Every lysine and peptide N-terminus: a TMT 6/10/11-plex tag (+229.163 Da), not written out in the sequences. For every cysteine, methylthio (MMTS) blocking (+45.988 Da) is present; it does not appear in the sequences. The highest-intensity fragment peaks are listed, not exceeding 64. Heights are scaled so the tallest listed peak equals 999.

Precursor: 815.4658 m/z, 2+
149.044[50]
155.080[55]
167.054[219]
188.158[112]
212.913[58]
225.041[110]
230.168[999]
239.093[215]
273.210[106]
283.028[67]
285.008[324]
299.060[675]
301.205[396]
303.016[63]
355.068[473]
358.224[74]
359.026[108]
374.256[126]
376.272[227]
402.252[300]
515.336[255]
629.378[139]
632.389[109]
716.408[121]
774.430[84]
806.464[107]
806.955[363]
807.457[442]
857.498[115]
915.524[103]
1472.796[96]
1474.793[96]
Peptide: ATLNSGPGAQQK (99%)
PTMs: only the fixed ones | Molecular formula: C64[13C]8H122N18[15N]2O22 | Theoretical neutral mass: 1628.9252 Da | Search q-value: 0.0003 | Measured neutral mass: 1628.917 Da
Assigned peaks: tag ion (230.17); a(1) (273.21); b(1) (301.21); a(2) (374.26); y(1) (376.27); b(2) (402.25); b(3) (515.34); b(4) (629.38); y(3) (632.39); b(5) (716.41); parent-H2O 2+ (806.46); parent-NH3 2+ (806.96); parent-NH3 2+ isotope (807.46); y(6) (857.50)

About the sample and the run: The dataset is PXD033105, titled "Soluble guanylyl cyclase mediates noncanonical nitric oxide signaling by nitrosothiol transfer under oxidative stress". Species in the dataset: Mus musculus and Rattus norvegicus. Protein digestion was performed with trypsin. Instrument of acquisition: Q Exactive HF.